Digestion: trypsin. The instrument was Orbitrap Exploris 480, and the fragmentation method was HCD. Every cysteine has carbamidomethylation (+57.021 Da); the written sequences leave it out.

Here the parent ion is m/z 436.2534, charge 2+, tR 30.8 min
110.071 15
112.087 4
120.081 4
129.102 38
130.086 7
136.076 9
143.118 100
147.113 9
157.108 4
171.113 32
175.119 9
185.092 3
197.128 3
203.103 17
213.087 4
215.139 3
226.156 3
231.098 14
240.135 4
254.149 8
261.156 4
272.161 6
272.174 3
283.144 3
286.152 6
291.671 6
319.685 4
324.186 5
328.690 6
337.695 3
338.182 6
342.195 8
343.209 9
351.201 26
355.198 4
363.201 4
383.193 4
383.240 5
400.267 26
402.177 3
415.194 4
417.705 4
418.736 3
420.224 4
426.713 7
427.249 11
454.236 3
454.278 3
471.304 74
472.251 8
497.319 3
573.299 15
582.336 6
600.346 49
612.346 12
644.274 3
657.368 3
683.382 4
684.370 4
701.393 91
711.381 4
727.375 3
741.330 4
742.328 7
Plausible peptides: {"GLTEAPRK": "very strong, 99%"}
Elemental formula: C37H66N12O12
Observed mass: 870.492 Da
Cleavage: one end was not made by the enzyme
Order taken from the database: G1-L2, P6-R7
Interpreted peaks: y1 = 147.113 | y3 = 400.267 | y4 = 471.304 | y5 = 600.346 | y6 = 701.393 | y6²⁺ = 351.201 | b2 = 171.113 | b3 = 272.161 | b7²⁺ = 363.201 | y1-H2O = 129.102 | y1-NH3 = 130.086 | y3-NH3 = 383.240 | y4-NH3 = 454.278 | y5-H2O = 582.336 | y5-H2O²⁺ = 291.671 | y6-H2O = 683.382 | y6-NH3 = 684.370 | y6-H2O²⁺ = 342.195 | b3-H2O = 254.149 | b4-H2O = 383.193 | a2 = 143.118 | prec-H2O²⁺ = 427.249 | internal LT-H2O = 197.128 | internal TE-CO = 203.103 | internal TE-H2O = 213.087 | internal LT = 215.139 | internal TE = 231.098 | R-NH3 immonium = 112.087